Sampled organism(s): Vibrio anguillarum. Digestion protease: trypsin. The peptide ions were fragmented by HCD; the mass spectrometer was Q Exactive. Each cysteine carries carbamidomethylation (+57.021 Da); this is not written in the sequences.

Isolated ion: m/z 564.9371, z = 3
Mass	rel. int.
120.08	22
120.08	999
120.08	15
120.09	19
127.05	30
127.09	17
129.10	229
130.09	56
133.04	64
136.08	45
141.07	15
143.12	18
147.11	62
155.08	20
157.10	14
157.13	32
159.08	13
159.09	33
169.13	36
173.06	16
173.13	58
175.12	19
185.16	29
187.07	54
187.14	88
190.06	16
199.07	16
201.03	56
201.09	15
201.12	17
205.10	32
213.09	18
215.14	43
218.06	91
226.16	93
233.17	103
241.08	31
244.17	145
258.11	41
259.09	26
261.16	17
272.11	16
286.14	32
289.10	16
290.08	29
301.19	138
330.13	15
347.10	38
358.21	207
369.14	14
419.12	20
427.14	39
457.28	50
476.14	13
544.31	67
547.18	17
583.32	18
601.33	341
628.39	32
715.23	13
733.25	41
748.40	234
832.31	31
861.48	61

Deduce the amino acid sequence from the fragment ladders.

The neutral mass of the precursor (m/z 564.9371, 3+) is 1691.789 Da.

y series from the C-terminal end, starting value H2O + H+ (19.018):
y1 147.11: +128.09 = K
y2 244.17: +97.06 = P
y3 301.19: +57.02 = G
y4 358.21: +57.02 = G
y5 457.28: +99.07 = V
y6 544.31: +87.03 = S
y7 601.33: +57.02 = G
y8 748.40: +147.07 = F
y9 861.48: +113.08 = L/I
Remainder from the last y ion to MH+: 831.32 = residues not identified by this step

b series, read from the N-terminus, starting from a proton (1.007):
b2 218.06: +217.05 = a gap that may be C(+57.02) + G (this step gives no order)
b3 347.10: +129.04 = E
b4 476.14: +129.04 = E
b5 547.18: +71.04 = A
b? 733.25: +186.07 = a gap that may be W, or A + D, or E + G (this step gives no order)
b? 832.31: +99.06 = V

Combined: [217.05 Da]EEA[186.07 Da]VLFGSVGGPK. These steps give only the mass of each gap. I and L are not distinguished.

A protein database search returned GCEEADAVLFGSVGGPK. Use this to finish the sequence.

GC[Carbamidomethyl] weighs 217.052, for the gap of 217.05.
DA weighs 186.064, for the gap of 186.07.
Whole peptide: calculated 1691.782 Da, measured 1691.789.

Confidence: high, 99%
Fragment assignments:
- 120.08: imm. F
- 127.09: internal-GP-28
- 129.10: y1-18
- 130.09: y1-17
- 133.04: imm. C(cam)
- 147.11: y1
- 155.08: internal-GP
- 157.10: internal-VG
- 159.08: internal-AD-28
- 187.07: internal-AD
- 190.06: a2
- 201.09: internal-EA
- 205.10: internal-FG
- 218.06: b2
- 226.16: y2-18
- 233.17: internal-LF-28
- 241.08: internal-EE-18
- 244.17: y2
- 258.11: internal-ADA
- 259.09: internal-EE
- 261.16: internal-LF
- 286.14: internal-DAV
- 290.08: internal-CE
- 301.19: y3
- 330.13: internal-EEA
- 347.10: b3
- 358.21: y4
- 419.12: internal-CEE
- 457.28: y5
- 476.14: b4
- 544.31: y6
- 547.18: b5
- 583.32: y7-18
- 601.33: y7
- 715.23: b7-18
- 733.25: b7
- 748.40: y8
- 832.31: b8
- 861.48: y9